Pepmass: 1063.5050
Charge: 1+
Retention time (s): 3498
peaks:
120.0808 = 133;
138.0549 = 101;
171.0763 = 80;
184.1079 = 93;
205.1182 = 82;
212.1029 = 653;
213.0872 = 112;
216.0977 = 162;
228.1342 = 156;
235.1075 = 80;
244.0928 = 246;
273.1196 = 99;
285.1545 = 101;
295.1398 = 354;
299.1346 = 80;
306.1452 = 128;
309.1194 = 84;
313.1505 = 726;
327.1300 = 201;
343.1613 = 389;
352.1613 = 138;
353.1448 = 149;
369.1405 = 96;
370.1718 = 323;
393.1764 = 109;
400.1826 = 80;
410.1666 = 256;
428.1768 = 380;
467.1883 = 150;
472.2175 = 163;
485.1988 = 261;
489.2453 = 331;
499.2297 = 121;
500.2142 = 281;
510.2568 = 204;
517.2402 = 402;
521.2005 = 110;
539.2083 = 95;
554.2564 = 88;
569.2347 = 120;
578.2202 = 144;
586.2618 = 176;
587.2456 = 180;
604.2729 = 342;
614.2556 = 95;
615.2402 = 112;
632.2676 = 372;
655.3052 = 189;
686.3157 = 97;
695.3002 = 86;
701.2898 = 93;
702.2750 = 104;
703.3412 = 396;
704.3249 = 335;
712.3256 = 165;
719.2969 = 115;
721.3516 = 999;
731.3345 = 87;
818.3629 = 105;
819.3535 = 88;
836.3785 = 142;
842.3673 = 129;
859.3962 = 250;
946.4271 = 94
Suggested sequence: VQDPNTGFSV (0.99)
Modified residues: none | Formula: C46H70N12O17 | Monoisotopic mass: 1062.4982 Da | Share of listed intensity explained: 55% | Bonds covered: 7 of 9 | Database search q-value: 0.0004 | Source protein: Inter-alpha-trypsin inhibitor heavy chain H1 (ITIH1, P19827) | Taxon: Homo sapiens | Neutral mass: 1062.498 Da
Ions assigned:
721.3516: y7
313.1505: internal PNT
517.2402: internal PNTGF
703.3412: y7-H2O
343.1613: b3
428.1768: internal DPNT
295.1398: internal PNT-H2O
604.2729: internal PNTGFS
704.3249: y7-NH3
370.1718: internal PNTG
859.3962: b8
510.2568: y5
327.1300: internal DPN
655.3052: b6
712.3256: b7
228.1342: b2
836.3785: y8
120.0808: F immonium
842.3673: b8-NH3
306.1452: internal TGF
393.1764: internal TGFS
818.3629: y8-H2O
273.1196: internal NTG
946.4271: b9
554.2564: b5
819.3535: y8-NH3
695.3002: b7-NH3
205.1182: y2

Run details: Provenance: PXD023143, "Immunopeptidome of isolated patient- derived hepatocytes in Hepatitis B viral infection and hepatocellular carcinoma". The biological source of the sample is Homo sapiens. The sample: extract: HLA-I bound peptides (immunoprecipitation). A protease was not used on the sample before the peptides were measured. Instrument used: Orbitrap Fusion Lumos. Fragmentation used: HCD.